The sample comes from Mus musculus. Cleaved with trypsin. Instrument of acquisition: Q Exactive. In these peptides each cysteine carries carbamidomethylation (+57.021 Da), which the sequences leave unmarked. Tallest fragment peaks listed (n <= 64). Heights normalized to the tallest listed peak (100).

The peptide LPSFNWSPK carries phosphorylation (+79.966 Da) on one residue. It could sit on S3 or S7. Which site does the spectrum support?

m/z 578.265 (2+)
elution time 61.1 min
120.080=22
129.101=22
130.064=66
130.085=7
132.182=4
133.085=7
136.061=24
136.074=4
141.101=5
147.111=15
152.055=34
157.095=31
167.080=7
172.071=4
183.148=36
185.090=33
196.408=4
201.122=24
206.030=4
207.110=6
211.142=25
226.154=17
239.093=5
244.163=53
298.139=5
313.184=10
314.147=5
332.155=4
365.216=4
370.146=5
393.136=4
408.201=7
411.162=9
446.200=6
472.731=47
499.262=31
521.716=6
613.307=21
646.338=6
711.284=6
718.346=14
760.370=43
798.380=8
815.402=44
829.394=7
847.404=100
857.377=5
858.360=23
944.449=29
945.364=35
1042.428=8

With the modification at S7, the peptide reads LPSFNWS(+79.97)PK. Modification at S7 explains y3 at 411.162, y5 at 711.284 and y6 at 858.360; modification at S3 does not.

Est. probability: 99%
Peak identities:
y7-H3PO4	847.404
y2	244.163
y8-H3PO4 2+	472.731
y6-H3PO4	760.370
a2	183.148
y7	945.364
internal PS	185.090
y4-H3PO4	499.262
internal PS-CO	157.095
y8-H3PO4	944.449
b2	211.142
y6	858.360
imm F	120.080
y1-H2O	129.101
y5-H3PO4	613.307
y2-H2O	226.154
y1	147.111
y3-H3PO4	313.184
y3	411.162
y8	1042.428
y1-NH3	130.085
internal PS-H2O	167.080
y8 2+	521.716
internal PSFN	446.200
y5	711.284
internal PSF-H2O	314.147
internal PSF	332.155